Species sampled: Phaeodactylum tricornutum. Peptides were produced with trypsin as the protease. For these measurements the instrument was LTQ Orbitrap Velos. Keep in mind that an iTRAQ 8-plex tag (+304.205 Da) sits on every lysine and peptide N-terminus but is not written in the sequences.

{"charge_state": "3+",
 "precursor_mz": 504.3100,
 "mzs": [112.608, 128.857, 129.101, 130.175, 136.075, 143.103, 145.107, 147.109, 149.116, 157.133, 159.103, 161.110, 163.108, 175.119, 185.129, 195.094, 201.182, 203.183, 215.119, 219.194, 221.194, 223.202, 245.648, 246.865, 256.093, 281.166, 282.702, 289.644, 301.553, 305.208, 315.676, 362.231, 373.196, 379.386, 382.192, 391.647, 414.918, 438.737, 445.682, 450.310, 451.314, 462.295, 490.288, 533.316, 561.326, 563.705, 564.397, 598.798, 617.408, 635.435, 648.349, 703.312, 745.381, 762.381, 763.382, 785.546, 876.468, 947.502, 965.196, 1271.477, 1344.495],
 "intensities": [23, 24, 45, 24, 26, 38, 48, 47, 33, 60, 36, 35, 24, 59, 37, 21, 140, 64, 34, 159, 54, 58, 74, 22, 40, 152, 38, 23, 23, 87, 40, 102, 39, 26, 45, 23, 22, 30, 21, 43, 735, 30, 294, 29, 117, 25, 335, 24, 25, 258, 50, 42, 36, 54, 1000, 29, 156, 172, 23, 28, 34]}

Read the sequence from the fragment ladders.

The precursor ion at m/z 504.3100 carries charge 3+, so its neutral mass is 1509.908 Da.

Reading the y ions from the C-terminus, with water plus a proton (19.018) as the start:
y1 451.314: +432.296 = K(+304.21)
y2 564.397: +113.083 = L/I
y3 635.435: +71.038 = A
Remainder from the last y ion to MH+: 875.48 = a stretch of undetermined residues

Here is the b series, read from the N-terminus and starting from a proton (1.007):
b1 362.231: +361.224 = G with the terminal +304.21
b2 490.288: +128.057 = Q
b3 561.326: +71.038 = A
b5 763.382: +202.056 = a gap that may be D + S (this step gives no order)
b6 876.468: +113.086 = L/I
b7 947.502: +71.034 = A
The gap from the last b ion to the whole peptide (MH+, less water) is 545.40, which corresponds to a gap that may be K(+304.21) + L/I (this step gives no order)

That gives GQA(202.056 Da)LALK; these steps do not settle the rest. L is written for L/I.

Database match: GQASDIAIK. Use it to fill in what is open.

SD weighs 202.059, for the gap of 202.056.
Peptide mass: 1509.898 Da (calculated).

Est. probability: 90%
Matched peaks:
451.314,y1
564.397,y2
282.702,y2^2+
635.435,y3
362.231,b1
490.288,b2
561.326,b3
763.382,b5
876.468,b6
947.502,b7
462.295,a2
305.208,intact tag